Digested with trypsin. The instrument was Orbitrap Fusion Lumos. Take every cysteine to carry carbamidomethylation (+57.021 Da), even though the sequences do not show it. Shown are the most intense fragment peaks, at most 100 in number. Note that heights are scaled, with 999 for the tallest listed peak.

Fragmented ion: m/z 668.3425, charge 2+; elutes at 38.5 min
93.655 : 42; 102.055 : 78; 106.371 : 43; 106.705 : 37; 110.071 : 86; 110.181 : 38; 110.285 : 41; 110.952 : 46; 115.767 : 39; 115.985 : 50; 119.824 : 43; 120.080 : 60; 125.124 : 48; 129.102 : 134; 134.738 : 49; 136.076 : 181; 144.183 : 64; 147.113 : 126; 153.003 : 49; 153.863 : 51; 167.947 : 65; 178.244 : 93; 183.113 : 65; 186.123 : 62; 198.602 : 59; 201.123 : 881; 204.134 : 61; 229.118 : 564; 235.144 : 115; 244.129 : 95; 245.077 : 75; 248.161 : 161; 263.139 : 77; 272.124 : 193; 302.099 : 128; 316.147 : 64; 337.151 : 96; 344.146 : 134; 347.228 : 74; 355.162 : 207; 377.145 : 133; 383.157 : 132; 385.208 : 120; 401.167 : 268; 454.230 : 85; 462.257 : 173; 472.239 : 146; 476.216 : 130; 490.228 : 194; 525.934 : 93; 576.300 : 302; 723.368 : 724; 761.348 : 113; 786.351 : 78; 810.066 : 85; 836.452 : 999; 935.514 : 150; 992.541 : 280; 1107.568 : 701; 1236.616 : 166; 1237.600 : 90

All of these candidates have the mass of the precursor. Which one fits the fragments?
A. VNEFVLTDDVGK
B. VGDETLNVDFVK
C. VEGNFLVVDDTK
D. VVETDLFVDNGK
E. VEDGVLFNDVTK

Answer: E, VEDGVLFNDVTK. Matched b and y ions per candidate: 4 for A, 5 for B, 5 for C, 4 for D and 14 for E.

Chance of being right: 0.99
Peak assignments: 102.055 E immonium | 120.080 F immonium | 129.102 y1-H2O | 147.113 y1 | 201.123 a2 | 229.118 b2 | 245.077 internal ED | 248.161 y2 | 272.124 internal DGV | 302.099 internal EDG | 316.147 a3 | 344.146 b3 | 347.228 y3 | 377.145 internal FND | 383.157 b4-H2O | 385.208 internal DGVL | 401.167 b4 | 462.257 y4 | 476.216 internal FNDV | 490.228 internal LFND | 576.300 y5 | 723.368 y6 | 836.452 y7 | 935.514 y8 | 992.541 y9 | 1107.568 y10 | 1236.616 y11